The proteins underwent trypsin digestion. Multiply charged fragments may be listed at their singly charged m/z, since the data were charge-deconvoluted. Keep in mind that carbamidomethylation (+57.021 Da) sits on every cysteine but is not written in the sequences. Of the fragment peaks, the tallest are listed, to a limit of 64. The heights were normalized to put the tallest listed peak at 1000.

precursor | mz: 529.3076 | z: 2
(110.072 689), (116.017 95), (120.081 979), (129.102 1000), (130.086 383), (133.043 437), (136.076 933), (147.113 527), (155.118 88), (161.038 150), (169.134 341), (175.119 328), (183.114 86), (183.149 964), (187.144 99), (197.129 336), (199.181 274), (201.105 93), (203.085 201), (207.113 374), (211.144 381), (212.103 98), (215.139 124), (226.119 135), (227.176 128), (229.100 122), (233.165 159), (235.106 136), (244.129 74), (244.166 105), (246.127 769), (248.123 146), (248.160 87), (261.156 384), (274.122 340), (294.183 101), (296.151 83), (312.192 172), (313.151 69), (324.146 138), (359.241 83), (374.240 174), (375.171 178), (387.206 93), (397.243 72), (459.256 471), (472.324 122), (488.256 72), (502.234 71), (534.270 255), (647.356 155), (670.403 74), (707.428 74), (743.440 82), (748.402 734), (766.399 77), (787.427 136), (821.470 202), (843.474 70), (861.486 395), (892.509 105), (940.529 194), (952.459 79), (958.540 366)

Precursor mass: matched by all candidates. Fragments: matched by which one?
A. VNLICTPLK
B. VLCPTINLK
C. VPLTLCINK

C fits best.

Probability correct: 99%
Interpreted peaks: y1-H2O = 129.102 | y1-NH3 = 130.086 | imm. C(cam) = 133.043 | y1 = 147.113 | a2 = 169.134 | b2 = 197.129 | y2-NH3 = 244.129 | y2 = 261.156 | PLT-H2O internal = 294.183 | PLT internal = 312.192 | y3 = 374.240 | TLC internal = 375.171 | LCI internal = 387.206 | LTLC internal = 488.256 | y4 = 534.270 | y5 = 647.356 | y6 = 748.402 | y7-H2O = 843.474 | y7 = 861.486 | y8-H2O = 940.529 | y8 = 958.540